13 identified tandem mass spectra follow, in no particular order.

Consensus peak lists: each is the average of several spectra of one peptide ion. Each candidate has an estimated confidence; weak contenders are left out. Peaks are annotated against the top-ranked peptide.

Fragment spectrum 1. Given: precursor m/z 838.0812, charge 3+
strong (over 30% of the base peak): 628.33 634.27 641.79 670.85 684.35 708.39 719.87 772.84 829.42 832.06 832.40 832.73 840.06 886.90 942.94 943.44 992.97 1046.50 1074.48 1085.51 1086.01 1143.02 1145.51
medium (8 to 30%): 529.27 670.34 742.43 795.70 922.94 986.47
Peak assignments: 670.34 -> y_6; 1074.48 -> y_10; 1145.51 -> y_11 +A; 641.79 -> y_12 2+ +H; 942.94 -> y_17 2+; 1085.51 -> y_19 2+ +WV; 1143.02 -> y_20 2+ +D; 529.27 -> b_4; 684.35 -> b_11 2+; 719.87 -> b_12 2+ +A; 832.06 -> prec-H2O 3+; 832.40 -> prec-NH3 3+; 832.73 -> prec-NH3 3+ isotope; 943.44 -> y_17 2+ isotope; 1086.01 -> y_19 2+ isotope
Match: KVDWVLLDNFHASMADVASEHK [90%]

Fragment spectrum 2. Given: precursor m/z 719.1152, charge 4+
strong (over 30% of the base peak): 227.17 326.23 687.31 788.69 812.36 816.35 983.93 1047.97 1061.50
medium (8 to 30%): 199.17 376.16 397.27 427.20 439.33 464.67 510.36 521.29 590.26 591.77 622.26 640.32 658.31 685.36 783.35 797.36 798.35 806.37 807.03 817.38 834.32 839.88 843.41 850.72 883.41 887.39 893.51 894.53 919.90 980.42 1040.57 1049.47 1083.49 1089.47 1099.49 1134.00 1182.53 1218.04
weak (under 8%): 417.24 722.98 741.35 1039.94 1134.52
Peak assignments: 427.20 -> y_3 +HDR; 590.26 -> y_4 +Y; 687.31 -> y_5 +P; 816.35 -> y_6 +E; 983.93 -> y_15 2+; 1047.97 -> y_16 2+ +Q; 1083.49 -> y_17 2+ +A; 1134.00 -> y_18 2+ +T; 1182.53 -> y_19 2+ +P; 788.69 -> y_19 3+; 1218.04 -> y_20 2+ +A; 812.36 -> y_20 3+; 227.17 -> b_2 +II; 510.36 -> b_5 +VLA; 397.27 -> int IVLA; 640.32 -> int PTAQEL
Match: IIVLAPTAQELMDKLEEYEPYHDR [99%]

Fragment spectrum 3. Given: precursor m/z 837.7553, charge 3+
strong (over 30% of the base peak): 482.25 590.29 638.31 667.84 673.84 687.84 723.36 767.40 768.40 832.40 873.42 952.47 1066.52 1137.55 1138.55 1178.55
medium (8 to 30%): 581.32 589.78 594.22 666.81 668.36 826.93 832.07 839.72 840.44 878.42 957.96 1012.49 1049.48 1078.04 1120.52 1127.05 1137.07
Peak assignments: 482.25 -> y_4; 581.32 -> y_5 +V; 767.40 -> y_6 +W; 952.47 -> y_8 +NA; 1066.52 -> y_9 +N; 1137.55 -> y_10 +A; 1178.55 -> b_10; 589.78 -> b_10 2+; 638.31 -> b_11 2+ +P; 687.84 -> b_12 2+ +V; 723.36 -> b_13 2+ +A; 1049.48 -> y_9-NH3; 1120.52 -> y_10-NH3; 1012.49 -> y_18-H2O 2+; 832.07 -> prec-NH3 3+; 590.29 -> b_10 2+ isotope; 832.40 -> prec-NH3 3+ isotope
Match: LENLLDHLDDPVANNAWVYATK [90%]

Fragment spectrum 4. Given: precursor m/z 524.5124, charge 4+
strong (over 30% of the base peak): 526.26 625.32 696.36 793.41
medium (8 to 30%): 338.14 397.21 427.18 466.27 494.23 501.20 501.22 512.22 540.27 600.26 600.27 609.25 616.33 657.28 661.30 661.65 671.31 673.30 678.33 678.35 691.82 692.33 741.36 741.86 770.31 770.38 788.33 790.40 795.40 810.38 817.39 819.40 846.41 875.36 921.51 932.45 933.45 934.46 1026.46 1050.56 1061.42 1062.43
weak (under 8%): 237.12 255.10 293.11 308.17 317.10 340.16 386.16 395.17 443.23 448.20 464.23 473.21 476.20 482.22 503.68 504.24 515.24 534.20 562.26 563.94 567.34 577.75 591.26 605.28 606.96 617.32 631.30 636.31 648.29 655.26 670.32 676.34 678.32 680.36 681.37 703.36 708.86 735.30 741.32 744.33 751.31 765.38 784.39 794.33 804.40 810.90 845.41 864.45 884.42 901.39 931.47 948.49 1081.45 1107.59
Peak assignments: 526.26 -> y_4; 625.32 -> y_5 +V; 696.36 -> y_6 +A; 793.41 -> y_7 +P; 397.21 -> y_7 2+; 921.51 -> y_8 +K; 1050.56 -> y_9 +E; 1107.59 -> y_10 +G; 691.82 -> y_13 2+ +GMS; 741.36 -> y_14 2+ +V; 540.27 -> y_15 3+ +H; 845.41 -> y_16 2+ +A; 563.94 -> y_16 3+; 606.96 -> y_17 3+ +E; 661.30 -> y_18 3+ +Y; 770.38 -> b_7; 901.39 -> b_8 +M; 678.35 -> y_6-H2O; 308.17 -> int AHV; 338.14 -> int EAH; 501.20 -> int YEAH; 661.65 -> y_18 3+ isotope; 741.86 -> y_14 2+ isotope
Match: IYEAHVGMSGEKPAVSTYR [99%]

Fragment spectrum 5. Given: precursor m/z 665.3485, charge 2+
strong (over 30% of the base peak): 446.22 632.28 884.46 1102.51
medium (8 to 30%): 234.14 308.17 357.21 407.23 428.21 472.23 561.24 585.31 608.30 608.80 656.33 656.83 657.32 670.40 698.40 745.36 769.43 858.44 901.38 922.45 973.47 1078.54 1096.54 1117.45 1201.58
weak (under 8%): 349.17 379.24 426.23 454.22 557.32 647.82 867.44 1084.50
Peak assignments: 234.14 -> y_2 +SK; 349.17 -> y_3 +D; 446.22 -> y_4 +P; 561.24 -> y_5 +D; 632.28 -> y_6 +A; 745.36 -> y_7 +L; 858.44 -> y_8 +L; 973.47 -> y_9 +D; 1102.51 -> y_10 +E; 1201.58 -> y_11 +V; 357.21 -> b_3 +KVE; 472.23 -> b_4 +D; 585.31 -> b_5 +L; 698.40 -> b_6 +L; 769.43 -> b_7 +A; 884.46 -> b_8 +D; 1096.54 -> b_10 +PD; 428.21 -> y_4-H2O; 1084.50 -> y_10-H2O; 454.22 -> b_4-H2O; 867.44 -> b_8-NH3; 557.32 -> a_5; 670.40 -> a_6; 656.33 -> prec-H2O 2+; 656.83 -> prec-NH3 2+; 657.32 -> prec-NH3 2+ isotope
Match: KVEDLLADPDSK [99%]

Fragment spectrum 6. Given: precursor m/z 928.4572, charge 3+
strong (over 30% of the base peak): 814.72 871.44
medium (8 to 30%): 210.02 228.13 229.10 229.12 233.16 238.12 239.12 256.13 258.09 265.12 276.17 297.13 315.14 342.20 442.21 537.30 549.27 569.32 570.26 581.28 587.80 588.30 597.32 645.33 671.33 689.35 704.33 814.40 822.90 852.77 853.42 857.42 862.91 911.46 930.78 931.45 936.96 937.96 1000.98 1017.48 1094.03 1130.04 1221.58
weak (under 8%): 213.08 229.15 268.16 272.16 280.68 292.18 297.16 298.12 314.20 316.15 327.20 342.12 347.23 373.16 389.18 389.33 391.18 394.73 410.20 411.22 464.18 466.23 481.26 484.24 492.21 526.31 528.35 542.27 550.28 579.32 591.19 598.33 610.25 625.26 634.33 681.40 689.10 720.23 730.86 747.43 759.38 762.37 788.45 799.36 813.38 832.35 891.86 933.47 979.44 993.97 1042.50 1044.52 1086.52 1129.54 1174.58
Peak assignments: 788.45 -> y_7; 394.73 -> y_7 2+; 1174.58 -> y_11; 587.80 -> y_11 2+; 822.90 -> y_16 2+; 871.44 -> y_17 2+ +P; 936.96 -> y_18 2+ +M; 1000.98 -> y_19 2+ +Q; 1094.03 -> y_20 2+ +W; 1129.54 -> y_21 2+ +A; 1221.58 -> y_23 2+ +PS; 814.72 -> y_23 3+; 229.12 -> b_2 +ID; 342.20 -> b_3 +I; 597.32 -> b_6 +PSA; 911.46 -> b_8 +WQ; 1042.50 -> b_9 +M; 1086.52 -> y_10-NH3; 814.40 -> y_16-NH3 2+; 862.91 -> y_17-NH3 2+; 579.32 -> b_6-H2O; 314.20 -> a_3; 569.32 -> a_6; 228.13 -> int GGI; 238.12 -> int PSA-H2O; 256.13 -> int PSA; 442.21 -> int PSAW; 570.26 -> int PSAWQ; 588.30 -> y_11 2+ isotope; 598.33 -> b_6 isotope; 1130.04 -> y_21 2+ isotope
Match: IDIPSAWQMPQGGIDAGEEPRAAAFR [90%]

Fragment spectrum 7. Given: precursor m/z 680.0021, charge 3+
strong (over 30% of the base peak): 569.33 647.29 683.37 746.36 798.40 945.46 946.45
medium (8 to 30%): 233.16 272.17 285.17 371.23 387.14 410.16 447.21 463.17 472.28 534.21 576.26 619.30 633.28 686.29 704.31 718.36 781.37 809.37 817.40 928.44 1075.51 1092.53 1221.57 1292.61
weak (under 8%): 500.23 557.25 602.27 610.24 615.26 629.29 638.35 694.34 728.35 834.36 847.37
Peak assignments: 272.17 -> y_2 +PR; 371.23 -> y_3 +V; 472.28 -> y_4 +T; 569.33 -> y_5 +P; 285.17 -> y_5 2+; 683.37 -> y_6 +N; 798.40 -> y_7 +D; 945.46 -> y_8 +F; 1092.53 -> y_9 +F; 1221.57 -> y_10 +E; 1292.61 -> y_11 +A; 447.21 -> b_4; 576.26 -> b_5 +E; 647.29 -> b_6 +A; 746.36 -> b_7 +V; 817.40 -> b_8 +A; 946.45 -> b_9 +E; 781.37 -> y_7-NH3; 602.27 -> y_10-H2O 2+; 629.29 -> b_6-H2O; 728.35 -> b_7-H2O; 928.44 -> b_9-H2O; 1075.51 -> b_10-H2O; 233.16 -> a_2; 619.30 -> a_6; 718.36 -> a_7; 387.14 -> int ADEA; 410.16 -> int FFD; 463.17 -> int FADE
Match: IFADEAVAEFFDNPTVPR [99%]

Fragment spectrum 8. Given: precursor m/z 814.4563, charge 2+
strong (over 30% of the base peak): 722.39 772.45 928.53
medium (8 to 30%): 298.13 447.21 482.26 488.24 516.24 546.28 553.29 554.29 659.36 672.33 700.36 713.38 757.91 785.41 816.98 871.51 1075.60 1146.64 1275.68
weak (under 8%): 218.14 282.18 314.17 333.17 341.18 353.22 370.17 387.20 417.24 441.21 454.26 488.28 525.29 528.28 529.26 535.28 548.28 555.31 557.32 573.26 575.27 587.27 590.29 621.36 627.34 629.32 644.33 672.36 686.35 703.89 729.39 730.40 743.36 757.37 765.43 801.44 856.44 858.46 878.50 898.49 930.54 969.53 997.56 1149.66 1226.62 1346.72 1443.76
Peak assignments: 218.14 -> y_2 +AK; 333.17 -> y_3 +D; 447.21 -> y_4 +N; 546.28 -> y_5 +V; 659.36 -> y_6 +L; 772.45 -> y_7 +L; 871.51 -> y_8 +V; 928.53 -> y_9 +G; 1075.60 -> y_10 +F; 1146.64 -> y_11 +A; 1275.68 -> y_12 +E; 1346.72 -> y_13 +A; 1443.76 -> y_14 +P; 722.39 -> y_14 2+; 757.91 -> y_15 2+ +A; 282.18 -> b_3 +LAP; 353.22 -> b_4 +A; 482.26 -> b_5 +E; 553.29 -> b_6 +A; 700.36 -> b_7 +F; 757.37 -> b_8 +G; 856.44 -> b_9 +V; 969.53 -> b_10 +L; 528.28 -> y_5-H2O; 529.26 -> y_5-NH3; 713.38 -> y_14-H2O 2+; 535.28 -> b_6-H2O; 454.26 -> a_5; 672.36 -> a_7; 729.39 -> a_8; 298.13 -> int PAE; 417.24 -> int FGVL; 516.24 -> int PAEAF; 573.26 -> int PAEAFG
Match: LAPAEAFGVLLVNDAK [99%]

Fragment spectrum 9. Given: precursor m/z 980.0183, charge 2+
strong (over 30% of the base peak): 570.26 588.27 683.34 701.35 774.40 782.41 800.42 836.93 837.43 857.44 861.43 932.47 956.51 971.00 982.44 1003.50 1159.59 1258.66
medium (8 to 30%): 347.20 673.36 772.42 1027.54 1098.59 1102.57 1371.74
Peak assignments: 347.20 -> y_3 +ATR; 774.40 -> y_7; 861.43 -> y_8 +S; 932.47 -> y_9 +A; 1003.50 -> y_10 +A; 1102.57 -> y_11 +V; 1159.59 -> y_12 +G; 1258.66 -> y_13 +V; 1371.74 -> y_14 +I; 588.27 -> b_6; 701.35 -> b_7 +I; 800.42 -> b_8 +V; 857.44 -> b_9 +G; 956.51 -> b_10 +V; 1027.54 -> b_11 +A; 1098.59 -> b_12 +A; 570.26 -> b_6-H2O; 683.34 -> b_7-H2O; 782.41 -> b_8-H2O; 673.36 -> a_7; 772.42 -> a_8; 971.00 -> prec-H2O 2+
Match: GWGTSVIVGVAASGQEIATR [90%]

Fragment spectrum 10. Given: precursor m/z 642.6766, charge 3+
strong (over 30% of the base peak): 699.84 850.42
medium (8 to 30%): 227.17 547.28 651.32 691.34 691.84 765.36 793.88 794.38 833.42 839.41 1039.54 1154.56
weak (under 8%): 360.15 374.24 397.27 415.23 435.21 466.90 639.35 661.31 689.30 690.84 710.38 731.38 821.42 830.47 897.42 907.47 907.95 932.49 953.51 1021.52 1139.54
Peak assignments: 374.24 -> y_3 +LNK; 639.35 -> y_5 +HQ; 710.38 -> y_6 +A; 839.41 -> y_7 +E; 1039.54 -> y_9 +SL; 1154.56 -> y_10 +D; 651.32 -> y_11 2+ +F; 699.84 -> y_12 2+ +P; 765.36 -> y_13 2+ +M; 793.88 -> y_14 2+ +G; 850.42 -> y_15 2+ +L; 227.17 -> b_2 +IL; 397.27 -> b_4 +LG; 833.42 -> b_15 2+; 821.42 -> y_7-H2O; 1021.52 -> y_9-H2O; 690.84 -> y_12-H2O 2+; 691.34 -> y_12-NH3 2+; 360.15 -> int PFD; 415.23 -> int LLGM; 689.30 -> int PFDSLE; 691.84 -> y_12-NH3 2+ isotope; 794.38 -> y_14 2+ isotope
Match: ILLGMPFDSLEAHQLNK [99%]

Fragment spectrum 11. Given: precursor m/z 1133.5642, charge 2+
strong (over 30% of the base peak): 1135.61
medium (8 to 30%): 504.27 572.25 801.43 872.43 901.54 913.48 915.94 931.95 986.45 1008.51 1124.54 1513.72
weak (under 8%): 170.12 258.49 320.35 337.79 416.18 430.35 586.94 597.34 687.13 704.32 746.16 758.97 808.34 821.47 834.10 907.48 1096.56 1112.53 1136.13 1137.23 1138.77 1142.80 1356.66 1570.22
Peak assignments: 504.27 -> y_4; 801.43 -> y_7 +LPS; 1096.56 -> y_10 +GHT; 1513.72 -> y_15; 915.94 -> y_18 2+ +GIF; 1124.54 -> prec-H2O 2+
Match: HLNAGIFGTGSDGHTLPSEVTR [90%]

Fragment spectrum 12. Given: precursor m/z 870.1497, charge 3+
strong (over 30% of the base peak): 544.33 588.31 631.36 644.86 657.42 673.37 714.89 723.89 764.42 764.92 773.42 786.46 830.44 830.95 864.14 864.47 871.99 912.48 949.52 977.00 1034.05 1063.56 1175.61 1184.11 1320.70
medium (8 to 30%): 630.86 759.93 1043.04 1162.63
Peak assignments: 544.33 -> y_5; 657.42 -> y_6 +I; 786.46 -> y_7 +E; 949.52 -> y_8 +Y; 1063.56 -> y_9 +N; 1162.63 -> y_10 +V; 1320.70 -> y_12 +GT; 1184.11 -> y_22 2+; 1175.61 -> b_11; 588.31 -> b_11 2+; 644.86 -> b_12 2+ +I; 673.37 -> b_13 2+ +G; 723.89 -> b_14 2+ +T; 773.42 -> b_15 2+ +V; 830.44 -> b_16 2+ +N; 714.89 -> b_14-H2O 2+; 764.42 -> b_15-H2O 2+; 864.14 -> prec-H2O 3+; 864.47 -> prec-NH3 3+; 764.92 -> b_15-H2O 2+ isotope; 830.95 -> b_16 2+ isotope
Match: KLPSVHLGVDEIGTVNYEIGNLIK [90%]

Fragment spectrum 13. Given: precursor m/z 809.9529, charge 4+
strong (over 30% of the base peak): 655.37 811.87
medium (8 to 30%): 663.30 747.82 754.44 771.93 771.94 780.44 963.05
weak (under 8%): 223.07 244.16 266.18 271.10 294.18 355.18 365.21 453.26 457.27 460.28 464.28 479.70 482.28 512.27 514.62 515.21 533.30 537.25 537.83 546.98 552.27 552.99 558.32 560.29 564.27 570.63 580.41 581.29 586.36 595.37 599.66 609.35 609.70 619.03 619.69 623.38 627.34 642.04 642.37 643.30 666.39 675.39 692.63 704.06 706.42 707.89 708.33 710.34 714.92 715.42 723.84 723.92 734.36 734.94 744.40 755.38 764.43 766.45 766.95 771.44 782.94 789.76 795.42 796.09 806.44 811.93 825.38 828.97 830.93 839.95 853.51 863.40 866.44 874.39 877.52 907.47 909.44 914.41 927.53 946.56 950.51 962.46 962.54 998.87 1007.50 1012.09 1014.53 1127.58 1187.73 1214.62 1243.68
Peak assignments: 244.16 -> y_2 +PK; 558.32 -> y_5 +SVQ; 655.37 -> y_6 +P; 754.44 -> y_7 +V; 853.51 -> y_8 +V; 1127.58 -> y_10 +NC[+57.0215]; 1214.62 -> y_11 +S; 580.41 -> b_5; 537.83 -> b_10 2+; 1187.73 -> b_11 +I; 714.92 -> b_14 2+ +GPS; 780.44 -> b_15 2+ +M; 828.97 -> b_16 2+ +P; 552.99 -> b_16 3+; 877.52 -> b_17 2+ +P; 962.54 -> b_19 2+ +VA; 642.04 -> b_19 3+; 1012.09 -> b_20 2+ +V; 704.06 -> b_21 3+ +S; 795.42 -> b_23 3+ +NC[+57.0215]; 355.18 -> y_3-NH3; 830.93 -> y_16-NH3 2+; 706.42 -> b_14-NH3 2+; 771.44 -> b_15-H2O 2+; 771.94 -> b_15-NH3 2+; 294.18 -> int PPV; 365.21 -> int PPVA; 464.28 -> int PPVAV; 642.37 -> b_19 3+ isotope; 715.42 -> b_14 2+ isotope; 771.93 -> b_15-H2O 2+ isotope
Match: KPIIKPPSNVIGPSMPPVAVSNC[+57.0215]VVPSVQPK [98%]

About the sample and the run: The sample is from Zea mays. Acquired with CID fragmentation.